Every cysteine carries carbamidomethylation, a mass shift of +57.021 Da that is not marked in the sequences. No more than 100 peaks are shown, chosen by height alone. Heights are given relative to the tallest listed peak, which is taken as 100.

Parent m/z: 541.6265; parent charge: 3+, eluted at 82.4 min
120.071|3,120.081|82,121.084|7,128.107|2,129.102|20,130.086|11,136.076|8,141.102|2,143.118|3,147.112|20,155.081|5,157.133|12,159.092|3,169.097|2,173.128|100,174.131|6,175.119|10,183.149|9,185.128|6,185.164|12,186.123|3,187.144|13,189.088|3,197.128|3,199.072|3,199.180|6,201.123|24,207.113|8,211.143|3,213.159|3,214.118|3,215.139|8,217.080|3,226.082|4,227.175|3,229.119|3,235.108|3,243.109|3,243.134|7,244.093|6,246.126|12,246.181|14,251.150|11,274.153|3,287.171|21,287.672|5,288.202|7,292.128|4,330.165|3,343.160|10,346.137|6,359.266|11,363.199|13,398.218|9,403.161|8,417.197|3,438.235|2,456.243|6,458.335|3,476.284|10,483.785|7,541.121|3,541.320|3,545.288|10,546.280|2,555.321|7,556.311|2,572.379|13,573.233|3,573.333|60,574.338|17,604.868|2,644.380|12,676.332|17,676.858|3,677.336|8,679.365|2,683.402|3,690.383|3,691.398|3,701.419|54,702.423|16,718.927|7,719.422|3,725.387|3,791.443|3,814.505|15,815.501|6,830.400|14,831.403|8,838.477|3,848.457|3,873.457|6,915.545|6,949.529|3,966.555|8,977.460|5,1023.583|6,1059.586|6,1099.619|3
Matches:
1) SIESFGSTIENVLVK (99%)
Formula: C72H119N17O25
Share of listed intensity explained: 54%
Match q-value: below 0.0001
From protein: Very long-chain specific acyl-CoA dehydrogenase, mitochondrial (A0A7M7G2G8)
Residues: 518-532
Organism: Nasonia vitripennis
Neutral mass: 1621.858 Da
Fragment assignments:
147.11 y(1)
246.18 y(2)
359.27 y(3)
458.34 y(4)
572.38 y(5)
701.42 y(6)
814.51 y(7)
915.55 y(8)
201.12 b(2)
330.17 b(3)
417.20 b(4)
129.10 y(1)-18
130.09 y(1)-17
683.40 y(6)-18
173.13 a(2)
185.16 int(VL-28)
186.12 int(NV-28)
187.14 int(TI-28)
189.09 int(ST)
197.13 int(TI-18)
199.07 int(ES-18)
207.11 int(SF-28)
213.16 int(VL)
214.12 int(NV)
215.14 int(TI)
217.08 int(ES)
226.08 int(EN-18)
235.11 int(SF)
243.13 int(IE)
244.09 int(EN)
292.13 int(SFG)
343.16 int(ENV)
456.24 int(IENV)
120.08 imm. F
121.08 imm. F iso1
174.13 a(2) iso1
702.42 y(6) iso1

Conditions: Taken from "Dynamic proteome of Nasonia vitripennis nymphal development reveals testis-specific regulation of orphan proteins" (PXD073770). Material from Nasonia vitripennis was analysed. Digest: trypsin. MS used: Q Exactive HF.